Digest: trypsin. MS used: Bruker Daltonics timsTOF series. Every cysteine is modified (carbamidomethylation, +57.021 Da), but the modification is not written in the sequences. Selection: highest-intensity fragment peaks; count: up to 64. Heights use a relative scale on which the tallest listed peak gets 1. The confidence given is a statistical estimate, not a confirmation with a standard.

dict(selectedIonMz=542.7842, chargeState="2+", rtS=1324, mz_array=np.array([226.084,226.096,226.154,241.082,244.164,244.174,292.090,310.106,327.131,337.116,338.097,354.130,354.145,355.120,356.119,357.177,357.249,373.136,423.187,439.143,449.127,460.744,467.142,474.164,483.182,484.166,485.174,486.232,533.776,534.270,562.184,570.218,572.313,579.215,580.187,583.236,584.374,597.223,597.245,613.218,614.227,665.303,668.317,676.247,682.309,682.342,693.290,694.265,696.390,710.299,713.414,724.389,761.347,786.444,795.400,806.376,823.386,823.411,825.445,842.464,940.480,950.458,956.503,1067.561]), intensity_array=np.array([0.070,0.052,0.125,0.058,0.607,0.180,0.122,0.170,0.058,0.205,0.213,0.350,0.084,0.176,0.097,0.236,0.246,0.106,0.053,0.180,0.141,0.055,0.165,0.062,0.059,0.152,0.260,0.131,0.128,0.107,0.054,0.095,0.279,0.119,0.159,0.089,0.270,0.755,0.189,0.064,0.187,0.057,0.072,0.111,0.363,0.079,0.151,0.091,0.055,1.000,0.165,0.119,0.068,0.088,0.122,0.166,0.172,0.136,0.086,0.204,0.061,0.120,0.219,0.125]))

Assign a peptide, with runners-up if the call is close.
QNEENLLPK (99%)

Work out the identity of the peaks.
* 244.164 = y2
* 357.249 = y3
* 584.374 = y5
* 713.414 = y6
* 842.464 = y7
* 956.503 = y8
* 226.154 = y2-H2O
* 696.390 = y6-NH3
* 825.445 = y7-NH3
* 226.084 = b2-NH3
* 354.145 = b3-H2O
* 355.120 = b3-NH3
* 483.182 = b4-H2O
* 484.166 = b4-NH3
* 597.223 = b5-H2O
* 710.299 = b6-H2O
* 823.386 = b7-H2O
* 533.776 = parent-H2O^2+
* 534.270 = parent-NH3^2+
* 357.177 = ENL internal
* 373.136 = NEE internal

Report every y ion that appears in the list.
y2, y3, y5, y6, y7 and y8.

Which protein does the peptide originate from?
Uronate isomerase (uxaC, Q8XAI7, Escherichia coli), residues 337 to 345.

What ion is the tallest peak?
m/z 710.299, ion b6-H2O, the first 6 residues (QNEENL), charge 1+ after loss of water.